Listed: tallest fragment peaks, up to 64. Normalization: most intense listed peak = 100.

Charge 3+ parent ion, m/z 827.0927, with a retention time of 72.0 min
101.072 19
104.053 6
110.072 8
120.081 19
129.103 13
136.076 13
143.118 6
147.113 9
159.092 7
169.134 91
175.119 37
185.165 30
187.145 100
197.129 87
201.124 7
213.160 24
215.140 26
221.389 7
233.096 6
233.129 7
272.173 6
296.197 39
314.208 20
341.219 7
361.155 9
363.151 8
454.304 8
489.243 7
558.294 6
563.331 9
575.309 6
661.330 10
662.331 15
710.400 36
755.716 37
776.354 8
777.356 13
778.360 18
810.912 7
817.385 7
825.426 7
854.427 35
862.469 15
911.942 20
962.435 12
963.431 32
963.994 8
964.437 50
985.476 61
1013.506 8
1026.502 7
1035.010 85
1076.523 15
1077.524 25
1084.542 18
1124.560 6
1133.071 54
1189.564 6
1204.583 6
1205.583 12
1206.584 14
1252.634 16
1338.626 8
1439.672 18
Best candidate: TLPVVFDSPRN(+0.98)GELQDFPYKR
Assignment confidence: secure, 98%
Mods: deamidation on N11
Chemical formula: C113H171N29O34
Theoretical neutral mass: 2478.2543 Da
Precursor error: +0.8 ppm
Intensity explained: 56%
Bond coverage: 12 of 20
Species: Homo sapiens
Measured neutral mass: 2478.256 Da
Ion assignments: 175.12 -> y1+, 563.33 -> y4+, 710.40 -> y5+, 825.43 -> y6+, 1252.63 -> y10+, 810.91 -> y13++, 854.43 -> y14++, 911.94 -> y15++, 985.48 -> y16++, 1035.01 -> y17++, 1084.54 -> y18++, 1133.07 -> y19++, 755.72 -> y19+++, 215.14 -> b2+, 1026.50 -> y17-NH3++, 1124.56 -> y19-NH3++, 197.13 -> b2-H2O+, 187.15 -> a2+, 296.20 -> internal PVV, 558.29 -> internal PVVFD, 101.07 -> immonium Q, 120.08 -> immonium F, 136.08 -> immonium Y

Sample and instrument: Organism(s): Homo sapiens. Sample conditions: material: bladder tissue; method: LC-MS/MS, Q Exactive HF. Protein digestion was performed with trypsin. Fragmentation by HCD.